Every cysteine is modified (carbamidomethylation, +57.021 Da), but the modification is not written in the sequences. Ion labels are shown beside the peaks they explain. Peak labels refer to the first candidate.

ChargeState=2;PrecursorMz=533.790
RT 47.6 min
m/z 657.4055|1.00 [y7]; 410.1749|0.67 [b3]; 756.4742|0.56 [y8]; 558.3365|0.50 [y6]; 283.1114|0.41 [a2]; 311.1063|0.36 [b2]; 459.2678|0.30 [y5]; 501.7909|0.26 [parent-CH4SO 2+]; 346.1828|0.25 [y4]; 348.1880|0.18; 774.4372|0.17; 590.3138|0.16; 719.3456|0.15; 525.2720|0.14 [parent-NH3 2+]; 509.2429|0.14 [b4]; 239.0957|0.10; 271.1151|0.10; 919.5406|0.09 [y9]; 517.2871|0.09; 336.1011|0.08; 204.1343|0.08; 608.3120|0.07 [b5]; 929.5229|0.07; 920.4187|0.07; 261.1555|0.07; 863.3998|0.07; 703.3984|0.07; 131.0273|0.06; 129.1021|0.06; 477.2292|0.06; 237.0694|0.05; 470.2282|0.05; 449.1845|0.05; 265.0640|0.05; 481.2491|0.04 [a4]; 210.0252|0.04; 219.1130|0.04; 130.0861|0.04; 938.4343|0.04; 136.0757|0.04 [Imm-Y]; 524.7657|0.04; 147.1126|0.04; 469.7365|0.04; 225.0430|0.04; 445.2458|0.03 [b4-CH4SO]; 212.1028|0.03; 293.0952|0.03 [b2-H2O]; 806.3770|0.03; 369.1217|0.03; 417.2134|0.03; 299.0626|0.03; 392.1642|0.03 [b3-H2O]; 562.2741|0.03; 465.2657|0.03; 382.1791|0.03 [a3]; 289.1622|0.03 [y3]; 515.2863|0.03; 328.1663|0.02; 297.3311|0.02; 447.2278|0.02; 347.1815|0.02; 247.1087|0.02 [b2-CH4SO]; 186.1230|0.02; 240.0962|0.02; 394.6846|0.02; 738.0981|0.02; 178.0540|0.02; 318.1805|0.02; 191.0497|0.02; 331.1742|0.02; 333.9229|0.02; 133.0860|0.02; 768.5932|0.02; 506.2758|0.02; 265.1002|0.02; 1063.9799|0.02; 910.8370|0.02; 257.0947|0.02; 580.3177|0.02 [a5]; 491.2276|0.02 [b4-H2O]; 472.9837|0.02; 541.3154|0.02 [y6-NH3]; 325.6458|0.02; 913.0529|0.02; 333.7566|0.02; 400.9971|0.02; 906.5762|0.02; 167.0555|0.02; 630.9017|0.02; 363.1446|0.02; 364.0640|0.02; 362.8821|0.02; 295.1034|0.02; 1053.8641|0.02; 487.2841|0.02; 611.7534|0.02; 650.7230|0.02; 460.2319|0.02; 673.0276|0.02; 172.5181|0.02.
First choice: M[+15.9949]YVVVIGGGR
ID confidence: 0.99
Modifications: oxidation on M1; Chemical formula: C47H79N13O13S; Share of listed intensity explained: 61%; Cleavages seen: 7 of 9; Neutral mass: 1065.565 Da; Order taken from the database: G8-R10

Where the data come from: Source organism: Dehalococcoides mccartyi CBDB1. Urea lysis with freeze/thaw and sonication, DTT/IAA, trypsin digestion, C18 desalting; acetyl-lysine peptides enriched with PTMScan antibody beads; nanoLC C18 100 min gradient, Orbitrap Fusion or Q Exactive HF, HCD data-dependent acquisition. Sample conditions: strain: CBDB1; material: cells; medium: carbonate-buffered synthetic medium with acetate, hydrogen and 1,2,3-trichlorobenzene. Enzymatic digestion was performed using trypsin.